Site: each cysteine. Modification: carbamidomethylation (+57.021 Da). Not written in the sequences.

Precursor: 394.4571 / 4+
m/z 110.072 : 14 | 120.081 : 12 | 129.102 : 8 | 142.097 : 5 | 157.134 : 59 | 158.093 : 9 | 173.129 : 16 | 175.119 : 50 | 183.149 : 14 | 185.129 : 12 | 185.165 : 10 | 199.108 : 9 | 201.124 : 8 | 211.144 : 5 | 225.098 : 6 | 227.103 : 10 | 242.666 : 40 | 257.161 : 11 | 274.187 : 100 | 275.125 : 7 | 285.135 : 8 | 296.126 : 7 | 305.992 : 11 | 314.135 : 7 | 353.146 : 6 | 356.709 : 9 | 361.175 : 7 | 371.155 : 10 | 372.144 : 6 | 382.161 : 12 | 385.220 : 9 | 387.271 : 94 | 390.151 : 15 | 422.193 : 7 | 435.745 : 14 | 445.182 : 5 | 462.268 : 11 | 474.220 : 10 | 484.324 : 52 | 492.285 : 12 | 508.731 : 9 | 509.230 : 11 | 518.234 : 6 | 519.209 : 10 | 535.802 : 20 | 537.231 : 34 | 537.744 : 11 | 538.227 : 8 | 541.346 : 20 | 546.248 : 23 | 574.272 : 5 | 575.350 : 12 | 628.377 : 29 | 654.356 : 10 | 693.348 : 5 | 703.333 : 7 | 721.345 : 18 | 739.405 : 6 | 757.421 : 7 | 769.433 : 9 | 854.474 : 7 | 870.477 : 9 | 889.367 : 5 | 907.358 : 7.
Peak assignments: 175.119 is y1, 274.187 is y2, 387.271 is y3, 484.324 is y4, 242.666 is y4++, 541.346 is y5, 628.377 is y6, 757.421 is y7, 854.474 is y8, 185.129 is b2, 574.272 is b5, 721.345 is b6, 361.175 is b6++, 474.220 is b8++, 546.248 is b10++, 158.093 is y1-NH3, 257.161 is y2-NH3, 739.405 is y7-H2O, 703.333 is b6-H2O, 508.731 is b9-H2O++, 509.230 is b9-NH3++, 157.134 is a2, 693.348 is a6, 183.149 is PI-CO internal, 199.108 is PE-CO internal, 211.144 is PI internal, 227.103 is PE internal, 275.125 is HH internal, 285.135 is HF internal, 296.126 is PES-H2O internal, 314.135 is PES internal, 371.155 is PESG internal, 390.151 is N[Deamidated]HH internal, 422.193 is HHF internal, 110.072 is immonium H, 120.081 is immonium F
Ranked matches: {"ALN[Deamidated]HHFPESGPIVR": "99%"}
Mods: deamidation on N3
Chemical formula: C71H107N21O20
Mass error: -0.5 ppm
Explained intensity: 71%
From protein: TERF1-interacting nuclear factor 2 (TINF2, Q9BSI4)
Protein's organism: Homo sapiens

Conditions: Organism of origin: Homo sapiens. Peptides were produced with trypsin as the protease. The experiment used HCD for fragmentation.